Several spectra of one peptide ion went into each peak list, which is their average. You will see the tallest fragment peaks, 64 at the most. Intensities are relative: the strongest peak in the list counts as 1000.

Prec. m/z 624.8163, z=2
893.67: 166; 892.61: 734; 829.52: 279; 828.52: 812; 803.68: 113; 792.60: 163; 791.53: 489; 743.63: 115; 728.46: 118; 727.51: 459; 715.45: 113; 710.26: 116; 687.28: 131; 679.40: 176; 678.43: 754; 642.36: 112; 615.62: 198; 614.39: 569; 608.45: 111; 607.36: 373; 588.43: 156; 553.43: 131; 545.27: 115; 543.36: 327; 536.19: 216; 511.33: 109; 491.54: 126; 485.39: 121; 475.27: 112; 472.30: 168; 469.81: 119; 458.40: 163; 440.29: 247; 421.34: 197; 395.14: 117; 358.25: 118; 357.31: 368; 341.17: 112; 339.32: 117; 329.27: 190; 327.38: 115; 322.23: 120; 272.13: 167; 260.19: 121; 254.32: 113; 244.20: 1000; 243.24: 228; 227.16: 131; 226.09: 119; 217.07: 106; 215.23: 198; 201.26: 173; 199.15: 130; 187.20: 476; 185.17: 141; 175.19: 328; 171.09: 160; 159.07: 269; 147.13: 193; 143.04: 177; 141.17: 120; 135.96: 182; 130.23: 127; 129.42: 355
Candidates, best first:
1. DAGLTLAADVM[Oxidation]R, probability 99%
Mods: oxidation on M11; Elemental formula: C51H89N15O19S; Calculated monoisotopic mass: 1247.6180 Da; Backbone bonds with an ion: 9 of 11; Order taken from the database: D1-A2, A8-D9
Ion assignments: 175.19 y1; 187.20 b2; 226.09 b3-H2O; 244.20 b3; 322.23 y2; 329.27 a4; 339.32 b4-H2O; 357.31 b4; 358.25 b4 M+1; 421.34 y3; 440.29 b5-H2O; 458.40 b5; 553.43 b6-H2O; 607.36 y5; 608.45 y5 M+1; 642.36 b7; 678.43 y6; 679.40 y6 M+1; 791.53 y7; 792.60 y7 M+1; 828.52 b9; 829.52 b9 M+1; 892.61 y8; 893.67 y8 M+1

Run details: Source organism: Zea mays. Acquired with HCD fragmentation. Expect fragment mass errors of up to 0.5 m/z.